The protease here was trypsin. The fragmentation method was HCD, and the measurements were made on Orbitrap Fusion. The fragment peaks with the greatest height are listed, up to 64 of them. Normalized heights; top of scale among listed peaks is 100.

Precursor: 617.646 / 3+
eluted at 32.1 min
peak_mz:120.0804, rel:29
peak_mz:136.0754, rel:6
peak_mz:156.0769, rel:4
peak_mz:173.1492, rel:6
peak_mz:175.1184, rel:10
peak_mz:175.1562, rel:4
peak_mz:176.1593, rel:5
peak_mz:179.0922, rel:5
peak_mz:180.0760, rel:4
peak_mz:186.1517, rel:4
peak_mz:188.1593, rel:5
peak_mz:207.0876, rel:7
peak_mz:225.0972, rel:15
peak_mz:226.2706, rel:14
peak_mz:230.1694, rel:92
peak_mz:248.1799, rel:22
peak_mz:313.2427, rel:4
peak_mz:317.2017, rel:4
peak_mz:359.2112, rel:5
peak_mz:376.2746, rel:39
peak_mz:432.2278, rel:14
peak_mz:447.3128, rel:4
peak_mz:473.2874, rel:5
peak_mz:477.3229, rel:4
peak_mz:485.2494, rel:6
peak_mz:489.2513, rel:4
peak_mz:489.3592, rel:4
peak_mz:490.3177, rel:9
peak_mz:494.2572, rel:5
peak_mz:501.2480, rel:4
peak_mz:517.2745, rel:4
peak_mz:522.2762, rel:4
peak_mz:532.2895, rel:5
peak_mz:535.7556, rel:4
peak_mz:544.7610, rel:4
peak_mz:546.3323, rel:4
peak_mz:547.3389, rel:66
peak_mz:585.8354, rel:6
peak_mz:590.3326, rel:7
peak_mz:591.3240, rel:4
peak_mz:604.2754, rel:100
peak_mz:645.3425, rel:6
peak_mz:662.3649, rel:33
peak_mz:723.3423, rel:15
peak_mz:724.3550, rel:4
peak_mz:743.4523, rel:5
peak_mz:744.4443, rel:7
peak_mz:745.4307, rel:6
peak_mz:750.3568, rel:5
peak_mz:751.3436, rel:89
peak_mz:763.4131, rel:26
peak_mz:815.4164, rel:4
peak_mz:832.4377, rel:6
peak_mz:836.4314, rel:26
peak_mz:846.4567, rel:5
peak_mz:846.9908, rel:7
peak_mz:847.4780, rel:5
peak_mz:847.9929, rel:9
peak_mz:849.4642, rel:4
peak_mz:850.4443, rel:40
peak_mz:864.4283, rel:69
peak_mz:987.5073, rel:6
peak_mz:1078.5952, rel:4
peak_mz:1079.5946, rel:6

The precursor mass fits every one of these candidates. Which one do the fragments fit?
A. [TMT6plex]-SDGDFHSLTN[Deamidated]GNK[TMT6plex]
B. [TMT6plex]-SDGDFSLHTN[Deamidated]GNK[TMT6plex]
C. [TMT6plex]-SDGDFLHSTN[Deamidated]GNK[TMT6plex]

[TMT6plex]-SDGDFLHSTN[Deamidated]GNK[TMT6plex], candidate C. b and y ion matches: 11 for A, 11 for B and 16 for C.

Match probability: 99%
What each peak is:
376.27	y1
490.32	y2
547.34	y3
662.36	y4
763.41	y5
850.44	y6
987.51	y7
494.26	y7²⁺
317.20	b1
432.23	b2
489.25	b3
604.28	b4
751.34	b5
864.43	b6
501.25	b7²⁺
544.76	b8²⁺
473.29	y2-NH3
645.34	y4-NH3
832.44	y6-H2O
485.25	y7-H2O²⁺
535.76	b8-H2O²⁺
836.43	a6
207.09	int. HS-H2O
225.10	int. HS
120.08	immonium F
230.17	tag ion